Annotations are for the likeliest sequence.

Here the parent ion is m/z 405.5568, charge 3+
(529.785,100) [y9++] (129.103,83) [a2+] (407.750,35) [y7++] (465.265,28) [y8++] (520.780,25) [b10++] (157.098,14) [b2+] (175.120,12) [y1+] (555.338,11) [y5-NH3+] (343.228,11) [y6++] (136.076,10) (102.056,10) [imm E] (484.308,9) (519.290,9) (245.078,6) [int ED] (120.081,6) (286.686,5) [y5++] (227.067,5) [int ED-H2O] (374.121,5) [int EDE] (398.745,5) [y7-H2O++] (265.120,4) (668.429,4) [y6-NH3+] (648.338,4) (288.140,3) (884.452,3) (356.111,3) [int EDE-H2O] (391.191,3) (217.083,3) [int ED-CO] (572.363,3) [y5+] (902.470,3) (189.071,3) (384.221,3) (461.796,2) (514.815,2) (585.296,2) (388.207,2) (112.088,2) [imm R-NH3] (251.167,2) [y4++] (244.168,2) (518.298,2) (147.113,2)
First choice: GVEDELAGLRR
Confidence: very high
Mods: none
Chemical formula: C50H87N17O18
Calculated mass: 1213.6415 Da
Backbone bonds with an ion: 7 of 10
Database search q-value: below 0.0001
From protein: HTH merR-type domain-containing protein (DVU_3186, Q725K8)
Protein positions: 223-233
Order not fixed by the main ion series: G1-V2, G8-R10

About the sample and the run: Species listed for the study: Nitratidesulfovibrio vulgaris str. Hildenborough and Methanococcus maripaludis S2. Recorded for this sample: material: whole cells; medium: CCMA medium, anaerobic, 37 °C; time: stationary phase. The digesting enzyme was trypsin. Setup: Orbitrap Exploris 480, HCD.